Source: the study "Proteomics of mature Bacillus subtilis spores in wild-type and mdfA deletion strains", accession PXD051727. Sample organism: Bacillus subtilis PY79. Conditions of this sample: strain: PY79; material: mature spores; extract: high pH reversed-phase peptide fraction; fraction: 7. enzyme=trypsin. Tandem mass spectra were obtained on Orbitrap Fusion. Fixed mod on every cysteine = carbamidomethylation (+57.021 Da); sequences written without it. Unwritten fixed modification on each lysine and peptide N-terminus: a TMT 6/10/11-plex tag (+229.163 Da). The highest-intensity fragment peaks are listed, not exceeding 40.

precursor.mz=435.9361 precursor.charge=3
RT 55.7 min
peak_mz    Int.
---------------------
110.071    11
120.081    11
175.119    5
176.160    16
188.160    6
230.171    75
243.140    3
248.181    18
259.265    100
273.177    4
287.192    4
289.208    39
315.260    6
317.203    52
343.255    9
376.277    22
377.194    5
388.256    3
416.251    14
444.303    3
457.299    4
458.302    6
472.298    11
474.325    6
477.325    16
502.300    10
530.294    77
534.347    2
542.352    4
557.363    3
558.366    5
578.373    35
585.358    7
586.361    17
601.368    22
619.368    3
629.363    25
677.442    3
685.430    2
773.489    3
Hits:
- WNVVTTK (confidence 99%)
Mods: only the fixed ones | Elemental formula: C55[13C]8H102N12[15N]2O15 | Calculated monoisotopic mass: 1304.7858 Da | Error: +0.5 ppm | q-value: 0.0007 | Protein: Aldose 1-epimerase (galM, P39840) | Protein positions: 109-115 | Precursor neutral mass: 1304.786 Da
Identified fragments:
- 530.29: b2
- 230.17: cleaved tag
- 578.37: y3
- 629.36: b3
- 601.37: a3
- 376.28: y1
- 477.33: y2
- 416.25: b1
- 502.30: a2
- 677.44: y4
- 388.26: a1